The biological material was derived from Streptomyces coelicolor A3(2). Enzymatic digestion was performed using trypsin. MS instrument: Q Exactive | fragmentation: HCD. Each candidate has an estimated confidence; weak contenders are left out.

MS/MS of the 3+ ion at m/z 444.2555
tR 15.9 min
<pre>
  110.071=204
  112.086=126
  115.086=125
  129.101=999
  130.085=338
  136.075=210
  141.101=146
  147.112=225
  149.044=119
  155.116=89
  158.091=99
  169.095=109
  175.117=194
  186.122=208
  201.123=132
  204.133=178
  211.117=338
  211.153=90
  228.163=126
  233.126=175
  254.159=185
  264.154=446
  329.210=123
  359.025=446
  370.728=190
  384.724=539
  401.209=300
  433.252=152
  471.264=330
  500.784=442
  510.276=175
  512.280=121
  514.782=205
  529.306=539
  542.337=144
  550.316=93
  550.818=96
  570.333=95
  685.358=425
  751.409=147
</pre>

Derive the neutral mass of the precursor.
Using (m/z − 1.00728) × 3, the mass is 1329.745 Da.

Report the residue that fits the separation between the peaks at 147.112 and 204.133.
It works out to 57.021, which fits glycine (G) (residue mass 57.021).

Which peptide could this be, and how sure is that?
1. RVRDLQPYVGK (almost certain)

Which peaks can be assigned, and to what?
  147.112 y1 +K
  204.133 y2 +G
  264.154 b4(2+)
  384.724 b6(2+) +LQ
  433.252 b7(2+) +P
  514.782 b8(2+) +Y
  129.101 y1-18
  130.085 y1-17
  186.122 y2-18
  510.276 b4-17
  751.409 b6-17
  112.086 imm(R-17)
  136.075 imm(Y)

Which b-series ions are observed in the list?
b4, b6, b7 and b8.